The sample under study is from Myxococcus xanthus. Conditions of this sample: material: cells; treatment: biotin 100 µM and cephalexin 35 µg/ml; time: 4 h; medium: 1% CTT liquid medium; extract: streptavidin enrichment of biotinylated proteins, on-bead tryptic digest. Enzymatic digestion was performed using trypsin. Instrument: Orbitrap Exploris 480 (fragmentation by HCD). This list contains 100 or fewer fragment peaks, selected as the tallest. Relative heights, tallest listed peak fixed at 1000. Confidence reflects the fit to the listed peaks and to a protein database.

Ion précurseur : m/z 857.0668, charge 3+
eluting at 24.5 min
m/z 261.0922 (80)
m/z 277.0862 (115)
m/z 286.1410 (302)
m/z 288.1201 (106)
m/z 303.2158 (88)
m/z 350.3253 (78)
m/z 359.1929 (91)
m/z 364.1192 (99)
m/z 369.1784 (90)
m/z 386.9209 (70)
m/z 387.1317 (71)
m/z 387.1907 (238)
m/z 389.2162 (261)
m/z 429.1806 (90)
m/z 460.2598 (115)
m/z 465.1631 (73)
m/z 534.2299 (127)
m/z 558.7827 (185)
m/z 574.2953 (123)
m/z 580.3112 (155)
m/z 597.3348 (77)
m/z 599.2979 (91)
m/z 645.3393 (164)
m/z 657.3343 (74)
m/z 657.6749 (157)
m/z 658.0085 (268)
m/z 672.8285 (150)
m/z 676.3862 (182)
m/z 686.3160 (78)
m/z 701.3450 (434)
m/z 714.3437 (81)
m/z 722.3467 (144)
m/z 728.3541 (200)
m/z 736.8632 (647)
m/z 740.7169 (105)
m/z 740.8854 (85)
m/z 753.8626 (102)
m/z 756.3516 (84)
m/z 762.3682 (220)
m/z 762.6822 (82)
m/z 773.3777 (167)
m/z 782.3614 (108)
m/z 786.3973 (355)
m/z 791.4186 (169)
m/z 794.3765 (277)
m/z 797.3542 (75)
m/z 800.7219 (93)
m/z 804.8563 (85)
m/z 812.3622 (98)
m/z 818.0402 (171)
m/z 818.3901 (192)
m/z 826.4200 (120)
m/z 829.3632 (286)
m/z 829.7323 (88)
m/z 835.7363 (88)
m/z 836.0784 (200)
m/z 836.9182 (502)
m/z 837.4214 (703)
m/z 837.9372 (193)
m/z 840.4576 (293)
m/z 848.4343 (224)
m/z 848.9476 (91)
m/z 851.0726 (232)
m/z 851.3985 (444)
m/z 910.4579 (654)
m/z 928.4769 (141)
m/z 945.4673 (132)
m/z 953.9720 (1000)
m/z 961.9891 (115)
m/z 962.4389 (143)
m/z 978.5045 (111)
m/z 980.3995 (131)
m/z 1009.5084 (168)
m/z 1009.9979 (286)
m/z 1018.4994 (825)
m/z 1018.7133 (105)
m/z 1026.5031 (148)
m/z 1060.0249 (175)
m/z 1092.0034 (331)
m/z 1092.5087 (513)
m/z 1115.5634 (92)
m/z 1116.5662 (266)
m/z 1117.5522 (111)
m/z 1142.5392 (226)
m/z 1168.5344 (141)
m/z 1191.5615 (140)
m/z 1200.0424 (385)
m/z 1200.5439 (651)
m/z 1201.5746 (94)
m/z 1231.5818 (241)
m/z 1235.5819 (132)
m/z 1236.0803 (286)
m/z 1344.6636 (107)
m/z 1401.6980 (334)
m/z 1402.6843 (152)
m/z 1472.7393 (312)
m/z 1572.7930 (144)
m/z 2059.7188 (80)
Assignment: VADTM(ox)ESFTVAGIDSTHDEMLRK (confidence 99%)
Mods: oxidation on M5 | Formula: C107H173N29O40S2 | Calculated monoisotopic mass: 2568.1836 Da | Matched intensity: 66% | Cleavages seen: 18 of 22 | Residues whose order the peaks leave open: S15-T16, E19-L21, R22-K23
Annotated peaks: 261.0922 (internal EM) | 277.0862 (internal M(ox)E) | 286.1410 (b3) | 288.1201 (internal ADT) | 303.2158 (y2) | 359.1929 (a4) | 364.1192 (internal DTM(ox)) | 369.1784 (b4-H2O) | 387.1907 (b4) | 534.2299 (b5) | 558.7827 (y9++) | 672.8285 (y11++) | 676.3862 (y5) | 701.3450 (y12++) | 728.3541 (y13-NH3++) | 736.8632 (y13++) | 786.3973 (y14++) | 791.4186 (y6) | 835.7363 (p-CH4SO+++) | 836.0784 (p-CH4SO+++ isotope) | 836.9182 (y15++) | 837.4214 (y15++ isotope) | 851.0726 (p-H2O+++) | 851.3985 (p-NH3+++) | 910.4579 (y16++) | 928.4769 (y7) | 945.4673 (y17-NH3++) | 953.9720 (y17++) | 980.3995 (b9-H2O) | 1009.5084 (y18-H2O++) | 1009.9979 (y18-NH3++) | 1018.4994 (y18++) | 1092.0034 (y19++) | 1092.5087 (y19++ isotope) | 1116.5662 (y9) | 1142.5392 (y20++) | 1168.5344 (b11) | 1191.5615 (y21-NH3++) | 1200.0424 (y21++) | 1200.5439 (y21++ isotope) | 1231.5818 (y10) | 1235.5819 (y22++) | 1236.0803 (y22++ isotope) | 1344.6636 (y11) | 1401.6980 (y12) | 1472.7393 (y13)